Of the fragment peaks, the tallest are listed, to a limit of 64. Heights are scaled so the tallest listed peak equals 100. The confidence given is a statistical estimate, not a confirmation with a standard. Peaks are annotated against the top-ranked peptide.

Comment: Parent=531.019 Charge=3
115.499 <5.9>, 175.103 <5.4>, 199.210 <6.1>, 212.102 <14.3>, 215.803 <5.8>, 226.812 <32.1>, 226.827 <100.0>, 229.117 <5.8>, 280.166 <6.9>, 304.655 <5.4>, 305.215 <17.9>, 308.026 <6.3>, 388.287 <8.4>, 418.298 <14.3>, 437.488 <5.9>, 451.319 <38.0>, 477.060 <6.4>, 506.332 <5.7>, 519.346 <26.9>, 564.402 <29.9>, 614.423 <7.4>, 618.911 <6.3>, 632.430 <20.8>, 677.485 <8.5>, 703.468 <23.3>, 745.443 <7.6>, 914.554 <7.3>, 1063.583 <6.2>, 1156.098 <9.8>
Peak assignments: tag ion at 305.215, b1 at 418.298, y1 at 451.319, b2 at 519.346, y2 at 564.402, b3-H2O at 614.423, b3 at 632.430, y3 at 677.485, b4 at 703.468, b6 at 914.554
Leading candidate: (+304.21)-LTIAPNLLK(+304.21) (confident)
Mods: a TMTpro tag on the N-terminus and a TMTpro tag on K9
Formula: C62[13C]14H133N13[15N]4O18
Calculated mass: 1590.0366 Da
Intensity explained: 44%
Backbone bonds with an ion: 7 of 8
Measured neutral mass: 1590.035 Da
Residues the ladder does not order: P5-N6

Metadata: The digest was prepared with trypsin. Note that the instrument was Orbitrap Fusion Lumos.